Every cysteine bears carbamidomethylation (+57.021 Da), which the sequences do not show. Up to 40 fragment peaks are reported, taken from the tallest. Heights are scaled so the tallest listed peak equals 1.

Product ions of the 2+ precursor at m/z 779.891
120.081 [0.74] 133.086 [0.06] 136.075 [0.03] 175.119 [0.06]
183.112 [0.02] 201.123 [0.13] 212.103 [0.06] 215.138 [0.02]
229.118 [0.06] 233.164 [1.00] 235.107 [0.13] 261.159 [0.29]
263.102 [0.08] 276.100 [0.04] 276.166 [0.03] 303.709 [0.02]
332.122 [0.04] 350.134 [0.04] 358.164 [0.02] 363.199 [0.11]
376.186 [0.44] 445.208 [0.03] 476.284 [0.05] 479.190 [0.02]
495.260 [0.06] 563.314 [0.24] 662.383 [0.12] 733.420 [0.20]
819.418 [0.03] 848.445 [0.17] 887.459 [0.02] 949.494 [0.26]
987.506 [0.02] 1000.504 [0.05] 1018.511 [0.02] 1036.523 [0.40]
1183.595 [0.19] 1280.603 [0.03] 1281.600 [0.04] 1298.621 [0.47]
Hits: {"FIDFSTDAVSLSTR": "99%"}
Elemental formula: C69H107N17O24
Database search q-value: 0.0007
Residues whose order the peaks leave open: F1-I2
Assigned peaks: {"y1": 175.119, "y2": 276.166, "y3": 363.199, "y4": 476.284, "y5": 563.314, "y6": 662.383, "y7": 733.420, "y8": 848.445, "y9": 949.494, "y10": 1036.523, "y11": 1183.595, "y12": 1298.621, "b2": 261.159, "b3": 376.186, "y10-18": 1018.511, "y12-18": 1280.603, "y12-17": 1281.600, "a2": 233.164, "int SL-18": 183.112, "int SL": 201.123, "int ID": 229.118, "int FS": 235.107, "int DF": 263.102, "int DFS-18": 332.122, "int DFS": 350.134, "imm(F)": 120.081}

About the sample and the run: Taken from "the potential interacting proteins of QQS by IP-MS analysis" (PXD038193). The sample was taken from Arabidopsis thaliana. Experimental condition: material: anthers; time: flower stage 12-15; genotype: QQS overexpression (35S:QQS-Flag); extract: anti-FLAG immunoprecipitation. Digestion enzyme: trypsin. MS instrument: LTQ | fragmentation: HCD.